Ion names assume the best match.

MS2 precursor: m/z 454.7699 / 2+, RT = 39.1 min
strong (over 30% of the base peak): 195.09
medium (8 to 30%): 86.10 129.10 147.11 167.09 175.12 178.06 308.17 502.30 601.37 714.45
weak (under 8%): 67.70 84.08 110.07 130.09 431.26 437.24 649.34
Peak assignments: 84.08 = imm K-NH3 | 86.10 = imm L/I | 110.07 = imm H | 129.10 = y1-H2O | 130.09 = y1-NH3 | 147.11 = y1 | 167.09 = a2 | 195.09 = b2 | 308.17 = b3 | 431.26 = y4 | 502.30 = y5 | 601.37 = y6 | 649.34 = b7 | 714.45 = y7
Candidate: GHIVAGNIK (high)
Modified residues: none | Elemental formula: C40H69N13O11 | Calculated monoisotopic mass: 907.5240 Da | Matched intensity: 86% | Bonds covered: 6 of 8 | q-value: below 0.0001 | Species: Pseudomonas putida

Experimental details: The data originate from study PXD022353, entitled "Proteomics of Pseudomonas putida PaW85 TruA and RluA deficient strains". Derived from Pseudomonas putida KT2440. Experimental condition: strain: PaW85 (KT2440 isogenic); material: whole cells; genotype: truA deletion; medium: M9 glucose + casamino acids; time: mid-log phase. Digestion enzyme: trypsin. Mass spectrometer: LTQ Orbitrap XL.